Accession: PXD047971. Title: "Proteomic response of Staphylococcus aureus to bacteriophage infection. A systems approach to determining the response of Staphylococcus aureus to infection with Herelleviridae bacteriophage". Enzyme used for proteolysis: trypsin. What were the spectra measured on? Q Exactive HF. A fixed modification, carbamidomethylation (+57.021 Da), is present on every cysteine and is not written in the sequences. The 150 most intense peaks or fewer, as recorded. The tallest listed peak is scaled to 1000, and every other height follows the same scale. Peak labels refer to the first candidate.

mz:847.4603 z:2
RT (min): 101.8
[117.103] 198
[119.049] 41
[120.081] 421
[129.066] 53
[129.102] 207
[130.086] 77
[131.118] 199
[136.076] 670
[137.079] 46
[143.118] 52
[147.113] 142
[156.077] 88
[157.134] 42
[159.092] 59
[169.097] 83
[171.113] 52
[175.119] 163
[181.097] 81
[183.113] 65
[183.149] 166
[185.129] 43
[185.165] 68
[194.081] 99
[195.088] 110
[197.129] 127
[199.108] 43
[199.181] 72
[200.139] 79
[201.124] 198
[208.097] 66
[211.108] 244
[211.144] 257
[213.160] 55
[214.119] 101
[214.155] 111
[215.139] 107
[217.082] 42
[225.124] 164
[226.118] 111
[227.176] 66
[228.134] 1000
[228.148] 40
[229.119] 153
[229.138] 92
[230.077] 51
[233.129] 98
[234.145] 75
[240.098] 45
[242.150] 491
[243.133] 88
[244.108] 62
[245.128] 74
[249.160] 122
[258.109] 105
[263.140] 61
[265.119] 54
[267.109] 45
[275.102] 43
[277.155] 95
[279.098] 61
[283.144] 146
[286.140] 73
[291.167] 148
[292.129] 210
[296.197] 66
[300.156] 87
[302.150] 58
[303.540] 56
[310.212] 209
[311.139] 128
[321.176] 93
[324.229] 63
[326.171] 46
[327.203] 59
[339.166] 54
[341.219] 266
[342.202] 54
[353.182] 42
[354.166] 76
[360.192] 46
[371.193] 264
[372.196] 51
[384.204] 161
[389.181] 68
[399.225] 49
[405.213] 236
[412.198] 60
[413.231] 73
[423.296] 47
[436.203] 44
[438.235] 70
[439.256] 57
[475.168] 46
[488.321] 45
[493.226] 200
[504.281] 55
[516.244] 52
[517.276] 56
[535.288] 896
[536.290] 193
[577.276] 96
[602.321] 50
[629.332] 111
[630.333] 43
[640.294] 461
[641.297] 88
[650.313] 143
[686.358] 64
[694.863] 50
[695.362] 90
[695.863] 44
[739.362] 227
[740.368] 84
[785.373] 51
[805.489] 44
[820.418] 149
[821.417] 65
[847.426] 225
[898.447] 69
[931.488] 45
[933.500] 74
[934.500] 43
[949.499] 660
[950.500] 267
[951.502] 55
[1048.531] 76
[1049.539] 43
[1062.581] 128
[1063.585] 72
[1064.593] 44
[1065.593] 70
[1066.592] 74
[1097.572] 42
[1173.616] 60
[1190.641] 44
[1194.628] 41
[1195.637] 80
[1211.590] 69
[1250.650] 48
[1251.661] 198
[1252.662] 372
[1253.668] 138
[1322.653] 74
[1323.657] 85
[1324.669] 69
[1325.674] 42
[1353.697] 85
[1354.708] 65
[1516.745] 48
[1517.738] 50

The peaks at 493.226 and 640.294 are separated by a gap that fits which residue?
It works out to 147.068, which fits phenylalanine (F) (residue mass 147.068).

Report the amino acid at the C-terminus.
Lysine (K).

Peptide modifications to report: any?
None to report.

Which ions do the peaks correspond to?
imm(F) (120.08), y(1)-H2O+ (129.10), y(1)-NH3+ (130.09), imm(Y) (136.08), imm(Y) M+1 (137.08), y(1)+ (147.11), a(2)+ (200.14), b(2)-NH3+ (211.11), b(2)+ (228.13), b(2)+ M+1 (229.14), y(2)+ (234.15), internal PIV (310.21), y(3)+ (321.18), internal LPI (324.23), b(3)+ (341.22), internal QIY (405.21), internal LPIV (423.30), y(4)+ (436.20), y(5)+ (493.23), b(4)+ (504.28), internal PIVFGD (629.33), internal PIVFGD M+1 (630.33), y(6)+ (640.29), y(6)+ M+1 (641.30), y(7)+ (739.36), y(7)+ M+1 (740.37), y(9)-H2O+ (931.49), y(9)+ (949.50), y(9)+ M+1 (950.50), y(9)+ M+2 (951.50), y(10)+ (1062.58), y(10)+ M+1 (1063.59), y(10)+ M+2 (1064.59), y(11)-NH3+ (1173.62), y(11)+ (1190.64), y(12)+ (1353.70), y(12)+ M+1 (1354.71)

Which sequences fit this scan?
  VQIYQLPIVFGDSSK (prob. 0.99)